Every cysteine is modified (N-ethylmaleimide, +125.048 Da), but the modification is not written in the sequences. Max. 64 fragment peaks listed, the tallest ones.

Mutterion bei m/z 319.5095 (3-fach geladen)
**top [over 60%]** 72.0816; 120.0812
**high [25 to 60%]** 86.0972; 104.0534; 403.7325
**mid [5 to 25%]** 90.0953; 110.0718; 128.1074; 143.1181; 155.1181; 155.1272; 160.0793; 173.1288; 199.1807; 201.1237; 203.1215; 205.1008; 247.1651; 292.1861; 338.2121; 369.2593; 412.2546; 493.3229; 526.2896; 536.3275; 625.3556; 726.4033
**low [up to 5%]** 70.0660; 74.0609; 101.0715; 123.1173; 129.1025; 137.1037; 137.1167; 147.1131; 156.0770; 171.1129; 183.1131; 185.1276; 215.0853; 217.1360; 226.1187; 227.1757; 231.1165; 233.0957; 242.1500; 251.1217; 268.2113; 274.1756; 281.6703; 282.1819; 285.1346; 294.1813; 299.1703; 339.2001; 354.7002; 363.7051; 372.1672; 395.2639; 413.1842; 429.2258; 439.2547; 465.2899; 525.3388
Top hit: VMTVSFHK(+8) 98%
Molecular formula: C37[13C]6H69N9[15N]2O11S; Calculated monoisotopic mass: 955.5041 Da; Precursor mass error: +2.7 ppm; Cleavages seen: 7 of 7; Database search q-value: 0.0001; Precursor neutral mass: 955.507 Da
Labelled peaks: 72.0816 = imm. V; 74.0609 = imm. T; 104.0534 = imm. M; 110.0718 = imm. H; 120.0812 = imm. F; 137.1167 = y1-18; 155.1272 = y1; 173.1288 = internal-TV-28; 183.1131 = internal-TV-18; 201.1237 = internal-TV; 203.1215 = a2; 205.1008 = internal-MT-28; 215.0853 = internal-MT-18; 231.1165 = b2; 233.0957 = internal-MT; 274.1756 = y2-18; 285.1346 = internal-FH; 292.1861 = y2; 354.7002 = y6-18^2; 363.7051 = y6^2; 372.1672 = internal-SFH; 429.2258 = y7^2; 439.2547 = y3; 526.2896 = y4; 625.3556 = y5; 726.4033 = y6

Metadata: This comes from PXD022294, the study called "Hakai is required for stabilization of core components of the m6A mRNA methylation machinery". Sampled organism(s): Drosophila melanogaster. Conditions of this sample: strain: S2R+; material: cells; silac mix: Hakai knockdown (heavy) vs lacZ control knockdown (light), forward. Enzyme used for proteolysis: trypsin. The instrument was Q Exactive Plus, and the fragmentation method was HCD.